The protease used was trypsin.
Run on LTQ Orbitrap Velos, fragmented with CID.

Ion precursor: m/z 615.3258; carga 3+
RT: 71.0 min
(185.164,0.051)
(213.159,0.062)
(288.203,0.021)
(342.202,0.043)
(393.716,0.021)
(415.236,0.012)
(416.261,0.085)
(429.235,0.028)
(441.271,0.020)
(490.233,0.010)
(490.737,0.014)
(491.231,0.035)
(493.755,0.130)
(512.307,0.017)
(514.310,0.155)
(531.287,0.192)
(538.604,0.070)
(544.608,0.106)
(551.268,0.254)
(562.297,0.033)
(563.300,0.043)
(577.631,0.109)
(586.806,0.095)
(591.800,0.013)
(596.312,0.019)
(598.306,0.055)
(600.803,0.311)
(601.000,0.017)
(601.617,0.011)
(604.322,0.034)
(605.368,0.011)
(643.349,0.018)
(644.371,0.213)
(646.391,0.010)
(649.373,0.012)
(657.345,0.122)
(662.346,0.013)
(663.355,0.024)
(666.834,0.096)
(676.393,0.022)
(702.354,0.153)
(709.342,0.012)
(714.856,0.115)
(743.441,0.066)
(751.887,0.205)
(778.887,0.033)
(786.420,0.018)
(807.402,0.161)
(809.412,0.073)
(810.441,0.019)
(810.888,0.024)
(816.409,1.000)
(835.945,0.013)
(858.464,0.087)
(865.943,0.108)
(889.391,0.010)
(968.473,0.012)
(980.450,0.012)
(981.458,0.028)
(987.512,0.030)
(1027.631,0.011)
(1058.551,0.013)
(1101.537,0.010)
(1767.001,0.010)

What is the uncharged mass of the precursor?
Taking the proton mass 1.00728 off the m/z and then multiplying by 3 gives 1842.956 Da.

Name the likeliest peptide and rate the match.
IVEVAHHAEN[Deamidated]VLN[Deamidated]QLR
Confidence: 0.98

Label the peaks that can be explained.
y2 at 288.203 | y3 at 416.261 | y4 at 531.287 | y5 at 644.371 | y6 at 743.441 | y7 at 858.464 | y8 at 987.512 | y9 at 1058.551 | y10²⁺ at 598.306 | y11²⁺ at 666.834 | y12²⁺ at 702.354 | y13²⁺ at 751.887 | y14²⁺ at 816.409 | y14³⁺ at 544.608 | y15²⁺ at 865.943 | y15³⁺ at 577.631 | b2 at 213.159 | b3 at 342.202 | b4 at 441.271 | b5 at 512.307 | b7 at 786.420 | b7²⁺ at 393.716 | b8²⁺ at 429.235 | b9²⁺ at 493.755 | b10 at 1101.537 | b10²⁺ at 551.268 | b11²⁺ at 600.803 | b12²⁺ at 657.345 | b13²⁺ at 714.856 | b14²⁺ at 778.887 | y14-H2O²⁺ at 807.402 | b11-H2O²⁺ at 591.800 | a2 at 185.164